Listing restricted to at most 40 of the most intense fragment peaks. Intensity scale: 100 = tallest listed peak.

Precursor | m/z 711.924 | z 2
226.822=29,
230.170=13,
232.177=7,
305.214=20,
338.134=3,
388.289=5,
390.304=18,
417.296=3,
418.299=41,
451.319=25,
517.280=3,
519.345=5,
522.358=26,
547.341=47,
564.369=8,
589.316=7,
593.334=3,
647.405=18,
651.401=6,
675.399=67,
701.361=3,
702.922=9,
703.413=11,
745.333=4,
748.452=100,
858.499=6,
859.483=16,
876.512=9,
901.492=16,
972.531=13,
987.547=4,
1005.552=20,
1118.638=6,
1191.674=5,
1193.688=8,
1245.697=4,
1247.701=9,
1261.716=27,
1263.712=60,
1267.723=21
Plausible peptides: {"(tmtpro)-LEQPEAK(tmtpro)": "confident, 99%"}
PTMs: a TMTpro tag on the N-terminus and a TMTpro tag on K7
Monoisotopic mass: 1421.8375 Da
Protein: Uncharacterized protein (Bd0225, Q6MR73)
Location: 222-228
Species: Bdellovibrio bacteriovorus
Neutral mass: 1421.833 Da
Assignments:
226.822=29 <n/a>,
230.170=13 <n/a>,
232.177=7 <n/a>,
305.214=20 <whole tag>,
338.134=3 <n/a>,
388.289=5 <n/a>,
390.304=18 <a1>,
417.296=3 <n/a>,
418.299=41 <b1>,
451.319=25 <y1>,
517.280=3 <n/a>,
519.345=5 <a2>,
522.358=26 <y2>,
547.341=47 <b2>,
564.369=8 <n/a>,
589.316=7 <n/a>,
593.334=3 <n/a>,
647.405=18 <a3>,
651.401=6 <y3>,
675.399=67 <b3>,
701.361=3 <n/a>,
702.922=9 <precursor-H2O++>,
703.413=11 <precursor-NH3++>,
745.333=4 <n/a>,
748.452=100 <y4>,
858.499=6 <y5-H2O>,
859.483=16 <y5-NH3>,
876.512=9 <y5>,
901.492=16 <b5>,
972.531=13 <b6>,
987.547=4 <y6-H2O>,
1005.552=20 <y6>,
1118.638=6 <n/a>,
1191.674=5 <n/a>,
1193.688=8 <n/a>,
1245.697=4 <n/a>,
1247.701=9 <n/a>,
1261.716=27 <n/a>,
1263.712=60 <n/a>,
1267.723=21 <n/a>

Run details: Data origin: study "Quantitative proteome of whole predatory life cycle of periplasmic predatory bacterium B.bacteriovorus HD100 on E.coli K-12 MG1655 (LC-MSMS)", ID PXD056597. Taxonomy: Bdellovibrio bacteriovorus HD100. Sample details: strain: HD100 and K-12 MG1655; material: cell pellet; genotype: wild type; medium: Ca/HEPES buffer. Digestion was done with trypsin. Note that the instrument was Orbitrap Fusion Lumos.